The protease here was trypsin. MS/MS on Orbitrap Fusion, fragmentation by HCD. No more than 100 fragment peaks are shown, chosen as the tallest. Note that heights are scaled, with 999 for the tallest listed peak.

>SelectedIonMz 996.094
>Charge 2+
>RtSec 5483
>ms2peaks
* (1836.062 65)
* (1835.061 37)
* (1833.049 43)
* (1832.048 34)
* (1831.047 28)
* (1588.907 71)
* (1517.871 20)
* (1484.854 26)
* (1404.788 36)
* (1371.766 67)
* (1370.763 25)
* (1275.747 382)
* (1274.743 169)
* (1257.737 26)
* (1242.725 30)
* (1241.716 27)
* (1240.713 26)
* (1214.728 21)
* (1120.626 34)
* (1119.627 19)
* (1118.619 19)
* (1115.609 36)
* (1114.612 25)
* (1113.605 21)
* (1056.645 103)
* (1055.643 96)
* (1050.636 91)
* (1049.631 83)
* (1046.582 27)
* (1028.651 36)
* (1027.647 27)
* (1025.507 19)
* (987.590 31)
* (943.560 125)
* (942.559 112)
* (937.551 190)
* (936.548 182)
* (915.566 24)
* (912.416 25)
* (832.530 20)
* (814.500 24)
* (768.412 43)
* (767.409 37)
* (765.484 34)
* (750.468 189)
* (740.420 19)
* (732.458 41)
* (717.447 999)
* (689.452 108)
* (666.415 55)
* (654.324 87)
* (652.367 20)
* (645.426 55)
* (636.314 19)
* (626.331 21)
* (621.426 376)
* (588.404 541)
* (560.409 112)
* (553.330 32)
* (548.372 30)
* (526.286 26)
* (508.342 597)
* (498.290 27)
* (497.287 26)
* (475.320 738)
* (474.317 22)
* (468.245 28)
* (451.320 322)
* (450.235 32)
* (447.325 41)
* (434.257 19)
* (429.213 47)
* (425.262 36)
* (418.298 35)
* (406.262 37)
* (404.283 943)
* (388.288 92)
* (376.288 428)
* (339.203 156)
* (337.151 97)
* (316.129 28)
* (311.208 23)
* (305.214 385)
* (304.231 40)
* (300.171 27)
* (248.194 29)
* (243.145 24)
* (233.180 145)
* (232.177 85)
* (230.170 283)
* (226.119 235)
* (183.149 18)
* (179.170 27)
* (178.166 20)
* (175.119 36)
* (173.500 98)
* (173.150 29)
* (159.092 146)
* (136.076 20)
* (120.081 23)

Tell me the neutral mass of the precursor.
The calculation (m/z − 1.00728) × 2 returns 1990.173 Da.

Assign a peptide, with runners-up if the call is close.
1. (+304.21)-VALEPQLWELGK(+304.21) | 0.99

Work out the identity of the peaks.
451.320 [y1+], 508.342 [y2+], 621.426 [y3+], 750.468 [y4+], 936.548 [y5+], 1049.631 [y6+], 1274.743 [y8+], 404.283 [b1+], 475.320 [b2+], 588.404 [b3+], 717.447 [b4+], 814.500 [b5+], 942.559 [b6+], 1055.643 [b7+], 1241.716 [b8+], 1370.763 [b9+], 732.458 [y4-H2O+], 376.288 [a1+], 447.325 [a2+], 560.409 [a3+], 689.452 [a4+], 1027.647 [a7+], 987.590 [precursor-NH3++], 226.119 [int. PQ], 300.171 [int. LW], 316.129 [int. WE], 339.203 [int. PQL], 429.213 [int. LWE], 468.245 [int. LEPQ], 654.324 [int. PQLWE], 767.409 [int. PQLWEL], 159.092 [imm. W], 305.214 [whole tag], 937.551 [y5+ iso1], 943.560 [b6+ iso1], 1050.636 [y6+ iso1], 1056.645 [b7+ iso1], 1242.725 [b8+ iso1]